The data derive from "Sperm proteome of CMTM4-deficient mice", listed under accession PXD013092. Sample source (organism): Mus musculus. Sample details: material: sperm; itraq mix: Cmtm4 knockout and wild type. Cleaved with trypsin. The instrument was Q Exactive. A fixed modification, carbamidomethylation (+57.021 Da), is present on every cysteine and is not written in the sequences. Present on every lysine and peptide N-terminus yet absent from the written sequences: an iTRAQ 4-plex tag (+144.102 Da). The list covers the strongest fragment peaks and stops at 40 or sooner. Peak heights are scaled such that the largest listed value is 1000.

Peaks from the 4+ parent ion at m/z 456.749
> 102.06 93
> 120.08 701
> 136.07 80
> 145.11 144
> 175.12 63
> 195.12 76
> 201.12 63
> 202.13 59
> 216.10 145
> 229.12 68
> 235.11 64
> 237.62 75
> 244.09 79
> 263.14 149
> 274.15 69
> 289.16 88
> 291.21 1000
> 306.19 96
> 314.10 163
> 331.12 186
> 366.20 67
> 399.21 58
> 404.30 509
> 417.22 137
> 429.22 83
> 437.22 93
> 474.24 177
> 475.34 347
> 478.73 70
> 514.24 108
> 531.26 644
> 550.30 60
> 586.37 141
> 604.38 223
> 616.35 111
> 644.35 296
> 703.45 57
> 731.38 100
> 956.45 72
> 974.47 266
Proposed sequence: GSQGGLSQDFVEALK (confident)
Modifications: only the fixed ones
Calculated monoisotopic mass: 1822.9669 Da
Share of listed intensity explained: 83%
Bond coverage: 13 of 14
Species: Mus musculus
Observed mass: 1822.967 Da
Order not shown by the fragments: Q8-D9
Ion assignments: Imm-E 102.06 | Imm-F 120.08 | tag ion 145.11 | internal-LS 201.12 | b1 202.13 | internal-SQ 216.10 | internal-VE 229.12 | internal-QD 244.09 | b2 289.16 | y1 291.21 | internal-SQD 331.12 | b3-H2O 399.21 | y2 404.30 | b3 417.22 | b4 474.24 | y3 475.34 | b5-NH3 514.24 | b5 531.26 | y4-H2O 586.37 | y4 604.38 | a6 616.35 | b6 644.35 | y5 703.45 | b7 731.38 | b9-H2O 956.45 | b9 974.47